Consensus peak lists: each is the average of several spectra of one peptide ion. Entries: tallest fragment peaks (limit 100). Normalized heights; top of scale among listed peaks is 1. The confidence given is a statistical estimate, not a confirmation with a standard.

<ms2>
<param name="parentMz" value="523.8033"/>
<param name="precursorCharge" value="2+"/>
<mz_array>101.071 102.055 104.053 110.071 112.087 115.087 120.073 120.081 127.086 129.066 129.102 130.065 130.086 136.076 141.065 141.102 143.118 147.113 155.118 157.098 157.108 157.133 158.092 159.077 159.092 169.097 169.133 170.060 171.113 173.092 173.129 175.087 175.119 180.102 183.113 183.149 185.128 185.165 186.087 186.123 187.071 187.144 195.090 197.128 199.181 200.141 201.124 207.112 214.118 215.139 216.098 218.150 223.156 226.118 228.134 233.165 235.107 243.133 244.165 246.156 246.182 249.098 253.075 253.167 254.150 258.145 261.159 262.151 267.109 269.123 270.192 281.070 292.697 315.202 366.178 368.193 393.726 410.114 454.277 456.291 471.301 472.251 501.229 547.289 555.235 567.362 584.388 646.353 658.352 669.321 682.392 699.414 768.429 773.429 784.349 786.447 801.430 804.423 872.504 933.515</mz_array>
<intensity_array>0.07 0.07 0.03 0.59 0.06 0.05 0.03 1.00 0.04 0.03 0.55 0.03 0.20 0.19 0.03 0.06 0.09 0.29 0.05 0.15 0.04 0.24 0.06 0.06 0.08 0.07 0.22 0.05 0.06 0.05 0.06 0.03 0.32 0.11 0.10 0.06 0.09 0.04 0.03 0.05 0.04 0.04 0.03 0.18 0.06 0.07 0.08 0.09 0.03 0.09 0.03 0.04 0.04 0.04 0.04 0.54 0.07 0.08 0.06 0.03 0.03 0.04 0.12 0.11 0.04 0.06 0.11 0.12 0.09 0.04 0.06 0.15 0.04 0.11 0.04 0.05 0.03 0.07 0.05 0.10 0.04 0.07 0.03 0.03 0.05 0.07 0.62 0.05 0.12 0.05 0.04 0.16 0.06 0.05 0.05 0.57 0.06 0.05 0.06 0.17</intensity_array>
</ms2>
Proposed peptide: LFSN[Deamidated]LRPAK
Posterior probability: 99%
Mods: deamidation on N4
Bonds covered: 8 of 8
Matched peaks:
112.087: imm(R-NH3)
120.081: imm(F)
129.102: y(1)-H2O
130.086: y(1)-NH3
147.113: y(1)
200.141: y(2)-H2O
201.124: y(2)-NH3
218.150: y(2)
233.165: a(2)
261.159: b(2)
292.697: y(5)^2
315.202: y(3)
393.726: y(7)^2
454.277: y(4)-NH3
471.301: y(4)
472.251: int(SN[Deamidated]LR)
567.362: y(5)-NH3
584.388: y(5)
682.392: y(6)-NH3
699.414: y(6)
768.429: y(7)-H2O
786.447: y(7)
933.515: y(8)

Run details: Organism: Escherichia coli. Dissociation method: HCD.